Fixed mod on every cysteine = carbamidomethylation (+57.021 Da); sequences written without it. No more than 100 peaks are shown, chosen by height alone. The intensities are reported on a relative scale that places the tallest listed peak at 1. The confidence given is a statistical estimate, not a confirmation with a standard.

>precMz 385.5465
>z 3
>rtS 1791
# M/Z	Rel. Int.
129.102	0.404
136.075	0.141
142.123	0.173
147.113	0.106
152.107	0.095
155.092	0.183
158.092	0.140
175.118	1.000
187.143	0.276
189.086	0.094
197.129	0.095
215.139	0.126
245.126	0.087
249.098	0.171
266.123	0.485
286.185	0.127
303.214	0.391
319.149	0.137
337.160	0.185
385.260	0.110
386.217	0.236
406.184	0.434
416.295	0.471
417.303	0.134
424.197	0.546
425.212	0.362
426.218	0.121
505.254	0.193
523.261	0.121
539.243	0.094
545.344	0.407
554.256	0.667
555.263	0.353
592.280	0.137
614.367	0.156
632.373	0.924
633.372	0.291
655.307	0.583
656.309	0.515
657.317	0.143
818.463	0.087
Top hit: HQASVSELKR
ID confidence: confident
Molecular formula: C48H83N17O16
Intensity explained: 56%
Cleavages seen: 8 of 9
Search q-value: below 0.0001
Protein: Erythrocyte membrane protein band 4.1-like 2 (Epb41l2, A0A0G2K162)
Residues: 636-645
Organism: Rattus norvegicus
Measured neutral mass: 1153.618 Da
Stretches of unproven order: H1-Q2
Fragment assignments:
  158.092 y(1)-NH3+
  175.118 y(1)+
  249.098 b(2)-NH3+
  266.123 b(2)+
  286.185 y(2)-NH3+
  303.214 y(2)+
  319.149 b(3)-H2O+
  337.160 b(3)+
  406.184 b(4)-H2O+
  416.295 y(3)+
  424.197 b(4)+
  505.254 b(5)-H2O+
  523.261 b(5)+
  545.344 y(4)+
  592.280 b(6)-H2O+
  614.367 y(5)-H2O+
  632.373 y(5)+
  633.372 y(5)+ isotope
  818.463 y(7)+

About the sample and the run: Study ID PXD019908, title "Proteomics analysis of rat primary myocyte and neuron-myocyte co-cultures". Sample source (organism): Rattus norvegicus. Cleaved with trypsin. The experiment used Q Exactive as its mass spectrometer.